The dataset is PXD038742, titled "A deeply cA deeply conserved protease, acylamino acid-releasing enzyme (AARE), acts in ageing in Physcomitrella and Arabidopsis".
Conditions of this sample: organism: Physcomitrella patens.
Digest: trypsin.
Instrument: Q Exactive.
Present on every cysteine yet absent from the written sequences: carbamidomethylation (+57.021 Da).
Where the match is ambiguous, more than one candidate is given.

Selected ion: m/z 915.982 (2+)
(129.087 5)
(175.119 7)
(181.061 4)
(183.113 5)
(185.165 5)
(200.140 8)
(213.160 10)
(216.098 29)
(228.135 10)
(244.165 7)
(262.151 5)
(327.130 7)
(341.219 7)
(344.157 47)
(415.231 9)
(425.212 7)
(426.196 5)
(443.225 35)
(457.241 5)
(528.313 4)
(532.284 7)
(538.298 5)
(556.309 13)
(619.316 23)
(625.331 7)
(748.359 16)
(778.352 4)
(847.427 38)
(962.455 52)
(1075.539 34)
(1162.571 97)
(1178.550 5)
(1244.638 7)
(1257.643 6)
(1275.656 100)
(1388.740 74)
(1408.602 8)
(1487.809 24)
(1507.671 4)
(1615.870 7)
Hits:
* SQQVILSIDVESGNVSR - 99%
PTMs: none | Elemental formula: C76H131N23O29 | Bond coverage: 13 of 16 | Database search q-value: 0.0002 | Order taken from the database: S1-Q2, G13-V15
Peaks accounted for: 175.119 [y1]; 200.140 [internal-QV-CO]; 216.098 [b2]; 228.135 [internal-QV]; 262.151 [y2]; 327.130 [b3-NH3]; 341.219 [internal-QVI]; 344.157 [b3]; 415.231 [a4]; 425.212 [b4-H2O]; 426.196 [b4-NH3]; 443.225 [b4]; 528.313 [a5]; 532.284 [y5]; 538.298 [b5-H2O]; 556.309 [b5]; 619.316 [y6]; 748.359 [y7]; 847.427 [y8]; 962.455 [y9]; 1075.539 [y10]; 1162.571 [y11]; 1257.643 [y12-H2O]; 1275.656 [y12]; 1388.740 [y13]; 1487.809 [y14]; 1615.870 [y15]
Likely co-fragmented peptide: VLIVDDAETVNESLCR, charge 2, m/z 916.96; its peaks: 213.160 [b2]; 778.352 [y6]; 1178.550 [y10]; 1408.602 [y12]; 1507.671 [y13]